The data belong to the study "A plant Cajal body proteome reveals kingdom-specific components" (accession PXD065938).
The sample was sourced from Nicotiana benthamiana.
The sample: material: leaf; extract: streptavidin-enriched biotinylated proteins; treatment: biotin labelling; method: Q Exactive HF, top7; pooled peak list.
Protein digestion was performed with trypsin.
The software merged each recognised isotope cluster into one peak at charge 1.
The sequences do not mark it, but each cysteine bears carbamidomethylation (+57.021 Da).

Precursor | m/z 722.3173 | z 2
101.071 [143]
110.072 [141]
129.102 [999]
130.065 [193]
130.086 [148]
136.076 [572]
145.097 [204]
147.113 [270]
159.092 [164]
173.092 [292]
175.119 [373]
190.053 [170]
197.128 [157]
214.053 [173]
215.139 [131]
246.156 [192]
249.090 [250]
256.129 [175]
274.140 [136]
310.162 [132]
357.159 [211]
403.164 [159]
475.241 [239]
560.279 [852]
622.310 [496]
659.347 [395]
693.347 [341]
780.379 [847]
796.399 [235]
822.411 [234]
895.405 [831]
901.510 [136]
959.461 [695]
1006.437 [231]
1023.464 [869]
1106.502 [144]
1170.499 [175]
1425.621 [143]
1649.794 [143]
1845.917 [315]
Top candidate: TATM[Oxidation]QDSAFH[Oxidation]FR - 75%; else another sequence or form - 25%
What each peak is:
101.071 [143] imm. Q
110.072 [141] imm. H
129.102 [999] ?
130.065 [193] ?
130.086 [148] ?
136.076 [572] ?
145.097 [204] a2
147.113 [270] ?
159.092 [164] ?
173.092 [292] b2
175.119 [373] y1
190.053 [170] ?
197.128 [157] ?
214.053 [173] ?
215.139 [131] ?
246.156 [192] ?
249.090 [250] int(TM[Oxidation])
256.129 [175] b3-H2O
274.140 [136] b3
310.162 [132] ?
357.159 [211] ?
403.164 [159] b4-H2O
475.241 [239] y3
560.279 [852] ?
622.310 [496] y4
659.347 [395] ?
693.347 [341] y5
780.379 [847] y6
796.399 [235] ?
822.411 [234] ?
895.405 [831] y7
901.510 [136] ?
959.461 [695] ?
1006.437 [231] y8-NH3
1023.464 [869] y8
1106.502 [144] y9-CH4SO
1170.499 [175] y9
1425.621 [143] ?
1649.794 [143] ?
1845.917 [315] ?